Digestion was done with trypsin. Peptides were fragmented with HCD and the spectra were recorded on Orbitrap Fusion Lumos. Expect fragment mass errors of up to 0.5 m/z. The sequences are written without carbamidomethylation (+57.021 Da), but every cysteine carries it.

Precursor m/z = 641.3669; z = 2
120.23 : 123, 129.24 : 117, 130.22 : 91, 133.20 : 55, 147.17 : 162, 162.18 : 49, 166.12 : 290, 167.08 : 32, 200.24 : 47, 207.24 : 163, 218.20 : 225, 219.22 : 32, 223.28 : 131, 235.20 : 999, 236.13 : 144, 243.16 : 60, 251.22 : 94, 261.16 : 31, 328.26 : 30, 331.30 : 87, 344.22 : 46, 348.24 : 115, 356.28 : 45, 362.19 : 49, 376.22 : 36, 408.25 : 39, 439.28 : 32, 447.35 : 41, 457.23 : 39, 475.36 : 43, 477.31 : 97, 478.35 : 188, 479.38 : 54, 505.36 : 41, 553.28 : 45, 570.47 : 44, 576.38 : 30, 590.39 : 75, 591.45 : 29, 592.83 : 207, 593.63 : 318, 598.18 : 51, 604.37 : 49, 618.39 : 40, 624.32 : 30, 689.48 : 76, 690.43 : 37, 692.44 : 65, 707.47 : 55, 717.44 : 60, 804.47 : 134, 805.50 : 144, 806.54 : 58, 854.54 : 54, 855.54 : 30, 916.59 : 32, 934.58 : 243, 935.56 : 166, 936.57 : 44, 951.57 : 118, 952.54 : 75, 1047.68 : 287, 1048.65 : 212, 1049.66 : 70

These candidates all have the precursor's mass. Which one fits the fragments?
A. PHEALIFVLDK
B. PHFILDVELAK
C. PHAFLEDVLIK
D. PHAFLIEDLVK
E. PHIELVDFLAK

E
b and y ion matches: 5 for A, 8 for B, 5 for C, 4 for D and 17 for E.

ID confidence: high, 99%
Peaks accounted for:
235.20 b2
1047.68 y9
934.58 y8
218.20 y2
1048.65 y9 13C
592.83 y10++
478.35 y4
935.56 y8 13C
207.24 a2
147.17 y1
805.50 y7
804.47 b7
120.23 imm. F
951.57 b8
129.24 y1-H2O
348.24 b3
477.31 b4
331.30 y3
689.48 b6
952.54 b8 13C
590.39 b5
692.44 y6
806.54 y7 13C
479.38 y4 13C
200.24 y2-H2O
690.43 b6 13C
916.59 y8-H2O
576.38 y5-NH3
591.45 b5 13C